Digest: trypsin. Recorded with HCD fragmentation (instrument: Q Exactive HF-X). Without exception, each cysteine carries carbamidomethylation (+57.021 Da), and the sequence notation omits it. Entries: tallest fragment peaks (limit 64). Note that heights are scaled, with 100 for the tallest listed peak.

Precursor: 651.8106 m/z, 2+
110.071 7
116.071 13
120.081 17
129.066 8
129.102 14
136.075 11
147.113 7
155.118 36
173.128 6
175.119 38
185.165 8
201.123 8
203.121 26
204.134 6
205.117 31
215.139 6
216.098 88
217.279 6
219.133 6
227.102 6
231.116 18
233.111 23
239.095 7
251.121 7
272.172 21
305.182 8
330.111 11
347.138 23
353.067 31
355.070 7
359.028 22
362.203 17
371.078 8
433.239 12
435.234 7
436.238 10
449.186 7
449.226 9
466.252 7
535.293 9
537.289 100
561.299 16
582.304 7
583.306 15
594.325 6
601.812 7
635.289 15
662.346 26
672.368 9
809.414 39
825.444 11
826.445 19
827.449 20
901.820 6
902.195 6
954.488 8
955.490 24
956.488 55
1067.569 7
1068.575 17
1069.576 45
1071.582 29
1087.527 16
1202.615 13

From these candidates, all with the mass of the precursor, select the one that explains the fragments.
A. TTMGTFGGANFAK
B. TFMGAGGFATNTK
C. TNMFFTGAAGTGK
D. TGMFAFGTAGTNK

Candidate C: TNMFFTGAAGTGK. Totals of matched b and y ions: 1 for A, 2 for B, 12 for C and 2 for D.

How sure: 99%
Identified fragments:
| m/z | ion |
|---|---|
| 216.098 | b2 |
| 956.488 | y10 |
| 809.414 | y9 |
| 662.346 | y8 |
| 347.138 | b3 |
| 120.081 | imm(F) |
| 362.203 | y4 |
| 1087.527 | y11 |
| 561.299 | y7 |
| 129.102 | y1-H2O |
| 433.239 | y5 |
| 330.111 | b3-NH3 |
| 305.182 | y3 |
| 147.113 | y1 |
| 204.134 | y2 |